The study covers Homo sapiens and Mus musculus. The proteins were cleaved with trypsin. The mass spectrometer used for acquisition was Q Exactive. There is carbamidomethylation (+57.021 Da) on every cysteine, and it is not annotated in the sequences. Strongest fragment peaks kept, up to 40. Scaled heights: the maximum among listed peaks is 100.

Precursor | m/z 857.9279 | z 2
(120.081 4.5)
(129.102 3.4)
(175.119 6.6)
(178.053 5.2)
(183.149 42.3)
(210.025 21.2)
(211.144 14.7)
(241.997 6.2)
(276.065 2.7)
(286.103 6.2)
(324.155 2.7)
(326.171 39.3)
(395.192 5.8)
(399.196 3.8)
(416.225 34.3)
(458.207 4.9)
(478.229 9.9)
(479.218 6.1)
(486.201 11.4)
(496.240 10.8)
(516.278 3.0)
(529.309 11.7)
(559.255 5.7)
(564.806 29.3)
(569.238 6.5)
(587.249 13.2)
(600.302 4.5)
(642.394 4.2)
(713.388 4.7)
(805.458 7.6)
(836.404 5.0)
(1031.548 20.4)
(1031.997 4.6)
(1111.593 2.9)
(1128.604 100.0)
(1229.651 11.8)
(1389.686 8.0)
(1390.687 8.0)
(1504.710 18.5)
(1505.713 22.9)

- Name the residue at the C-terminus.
  Arginine (R).

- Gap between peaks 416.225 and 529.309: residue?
  Taking the difference yields 113.084, in agreement with leucine or isoleucine (L/I), residue mass 113.084.

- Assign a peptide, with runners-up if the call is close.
    PIDCTPPEYILPGSR (confidence 99%)

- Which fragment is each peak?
  175.119 (y1+), 183.149 (a2+), 211.144 (b2+), 276.065 (internal-DC), 324.155 (internal-PPE), 326.171 (b3+), 399.196 (y4-NH3+), 416.225 (y4+), 458.207 (a4+), 486.201 (b4+), 516.278 (y9++), 529.309 (y5+), 559.255 (a5+), 564.806 (y10++), 569.238 (b5-H2O+), 587.249 (b5+), 600.302 (internal-PPEYI), 642.394 (y6+), 713.388 (internal-PPEYIL), 805.458 (y7+), 1031.548 (y9+), 1128.604 (y10+), 1229.651 (y11+), 1389.686 (y12+), 1390.687 (y12+ M+1), 1504.710 (y13+), 1505.713 (y13+ M+1)

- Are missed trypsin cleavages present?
  It has none.

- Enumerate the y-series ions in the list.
  y1, y4, y5, y6, y7, y9, y10, y11, y12 and y13.

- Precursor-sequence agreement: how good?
  The mass error is +1.0 ppm, as the calculated m/z is 857.9271.

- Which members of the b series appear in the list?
  b2, b3, b4 and b5.